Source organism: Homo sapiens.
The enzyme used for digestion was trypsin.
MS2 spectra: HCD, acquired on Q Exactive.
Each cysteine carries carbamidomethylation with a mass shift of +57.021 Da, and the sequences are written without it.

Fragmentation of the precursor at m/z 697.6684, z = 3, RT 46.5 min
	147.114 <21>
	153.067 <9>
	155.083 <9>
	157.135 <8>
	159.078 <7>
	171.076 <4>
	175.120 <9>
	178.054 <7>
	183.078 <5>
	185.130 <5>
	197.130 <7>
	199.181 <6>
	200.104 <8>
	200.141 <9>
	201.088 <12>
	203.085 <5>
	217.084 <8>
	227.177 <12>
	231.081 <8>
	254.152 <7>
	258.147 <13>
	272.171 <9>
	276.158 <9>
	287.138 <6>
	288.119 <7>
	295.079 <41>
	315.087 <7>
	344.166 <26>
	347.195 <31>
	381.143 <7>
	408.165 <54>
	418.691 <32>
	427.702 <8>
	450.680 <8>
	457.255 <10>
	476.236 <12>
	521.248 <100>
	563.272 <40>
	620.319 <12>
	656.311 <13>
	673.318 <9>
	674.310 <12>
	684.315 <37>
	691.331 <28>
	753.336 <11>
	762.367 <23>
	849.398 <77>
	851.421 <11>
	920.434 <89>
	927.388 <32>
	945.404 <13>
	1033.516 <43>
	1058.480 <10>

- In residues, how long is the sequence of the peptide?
  It contains 18 residues.

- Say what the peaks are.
  147.114: y(1), 157.135: internal LA-CO, 159.078: internal AS, 183.078: internal EA-H2O, 185.130: internal LA, 199.181: internal IL-CO, 200.104: internal AQ, 201.088: internal EA, 217.084: internal SE, 227.177: internal IL, 231.081: b(2)-CH4SO, 258.147: y(2)-H2O, 276.158: y(2), 287.138: internal SAQ, 288.119: internal SEA, 295.079: b(2), 344.166: b(3)-CH4SO, 347.195: y(3), 408.165: b(3), 476.236: y(4), 521.248: b(4), 563.272: y(5), 620.319: b(5)-CH4SO, 673.318: y(6)-H2O, 674.310: y(6)-NH3, 684.315: b(5), 691.331: y(6), 762.367: y(7), 849.398: y(8), 920.434: y(9), 927.388: b(7)-H2O, 945.404: b(7), 1033.516: y(10), 1058.480: b(8)

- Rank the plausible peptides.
  M[Oxidation]M[Oxidation]ILYCTLLASAQSEAEK (99%)

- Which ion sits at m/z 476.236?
  Ion y(4) is the peak at m/z 476.236: the last 4 residues (EAEK), charge 1+.

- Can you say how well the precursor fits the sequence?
  Computed m/z 697.6651, giving +4.8 ppm error.

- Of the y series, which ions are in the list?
  y1, y2, y3, y4, y5, y6, y7, y8, y9 and y10.